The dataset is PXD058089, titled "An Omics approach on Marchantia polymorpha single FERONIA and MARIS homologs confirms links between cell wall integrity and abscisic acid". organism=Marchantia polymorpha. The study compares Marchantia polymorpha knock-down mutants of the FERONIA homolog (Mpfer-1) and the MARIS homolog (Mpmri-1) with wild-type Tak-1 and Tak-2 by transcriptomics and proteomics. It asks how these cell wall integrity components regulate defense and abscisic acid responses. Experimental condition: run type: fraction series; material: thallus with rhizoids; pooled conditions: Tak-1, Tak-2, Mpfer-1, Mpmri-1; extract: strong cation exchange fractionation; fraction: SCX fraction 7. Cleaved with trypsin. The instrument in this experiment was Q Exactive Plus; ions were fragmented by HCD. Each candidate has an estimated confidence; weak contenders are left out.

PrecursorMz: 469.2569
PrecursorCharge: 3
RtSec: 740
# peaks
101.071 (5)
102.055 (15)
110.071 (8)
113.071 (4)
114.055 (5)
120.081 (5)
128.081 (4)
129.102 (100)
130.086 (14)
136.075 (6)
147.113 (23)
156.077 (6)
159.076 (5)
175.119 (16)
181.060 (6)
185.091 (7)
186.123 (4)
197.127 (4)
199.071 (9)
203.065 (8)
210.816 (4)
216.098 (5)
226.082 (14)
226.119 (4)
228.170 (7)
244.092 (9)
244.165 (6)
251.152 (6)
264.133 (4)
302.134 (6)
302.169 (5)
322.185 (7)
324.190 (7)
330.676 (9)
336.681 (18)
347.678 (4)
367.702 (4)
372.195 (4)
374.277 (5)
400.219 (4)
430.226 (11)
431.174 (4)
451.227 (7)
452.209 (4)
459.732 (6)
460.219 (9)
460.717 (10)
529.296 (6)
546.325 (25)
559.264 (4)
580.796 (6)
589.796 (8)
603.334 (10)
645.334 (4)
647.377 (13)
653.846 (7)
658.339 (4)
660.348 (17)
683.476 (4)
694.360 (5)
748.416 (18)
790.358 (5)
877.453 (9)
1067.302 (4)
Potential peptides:
1) VKSDVETTGDKVK [confident, 99%]
Modified residues: none | Formula: C59H104N16O23 | Calculated monoisotopic mass: 1404.7460 Da | Precursor mass error: +2.0 ppm | Cleavages seen: 10 of 12 | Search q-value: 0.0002
Fragment matches: {"immonium E": 102.055, "y1-H2O": 129.102, "y1-NH3": 130.086, "y1": 147.113, "b2": 228.170, "internal-SDV": 302.134, "y6 2+": 324.190, "y3": 374.277, "internal-GDKV": 400.219, "b4": 430.226, "internal-SDVE": 431.174, "b5": 529.296, "y5": 546.325, "b11 2+": 580.796, "y11 2+": 589.796, "y12-NH3 2+": 645.334, "y6": 647.377, "y12 2+": 653.846, "b6": 658.339, "y7": 748.416, "y8": 877.453}